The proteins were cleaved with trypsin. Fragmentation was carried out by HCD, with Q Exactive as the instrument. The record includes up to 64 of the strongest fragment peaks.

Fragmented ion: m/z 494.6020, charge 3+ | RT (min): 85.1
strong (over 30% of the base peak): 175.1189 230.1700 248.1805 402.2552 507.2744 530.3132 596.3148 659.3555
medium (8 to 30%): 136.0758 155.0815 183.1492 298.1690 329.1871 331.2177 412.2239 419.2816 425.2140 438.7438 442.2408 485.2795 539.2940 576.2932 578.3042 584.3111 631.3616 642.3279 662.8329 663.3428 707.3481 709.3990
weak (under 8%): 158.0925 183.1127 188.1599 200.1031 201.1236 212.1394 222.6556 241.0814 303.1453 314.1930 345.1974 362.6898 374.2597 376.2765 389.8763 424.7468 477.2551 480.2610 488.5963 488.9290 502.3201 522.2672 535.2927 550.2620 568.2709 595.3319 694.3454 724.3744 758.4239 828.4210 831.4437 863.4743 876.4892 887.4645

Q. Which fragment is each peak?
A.
y1 175.1189
y4 595.3319
y4 2+ 298.1690
y5 724.3744
y5 2+ 362.6898
y6 2+ 412.2239
y9 2+ 576.2932
b1 331.2177
b2 402.2552
b3 530.3132
b4 659.3555
b5 758.4239
b6 887.4645
y1-NH3 158.0925
y2-NH3 314.1930
y3-NH3 477.2551
y4-NH3 578.3042
y5-NH3 707.3481
b4-NH3 642.3279
a2 374.2597
a3 502.3201
a4 631.3616
precursor-H2O 3+ 488.5963
precursor-NH3 3+ 488.9290
int. AQ 200.1031
int. ETYR 550.2620
Imm-Y 136.0758
cleaved tag 230.1700

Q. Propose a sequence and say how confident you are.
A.
1. [TMT6plex]-TAQEVETYRR (secure)

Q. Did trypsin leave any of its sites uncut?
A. 1 missed: after R9.

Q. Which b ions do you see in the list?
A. b1, b2, b3, b4, b5 and b6.

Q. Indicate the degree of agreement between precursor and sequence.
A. m/z calculated: 494.6018. Resulting error: +0.3 ppm.

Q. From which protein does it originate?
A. Probable ATP-dependent RNA helicase DDX5 (DDX5, P17844), residues 69 to 78.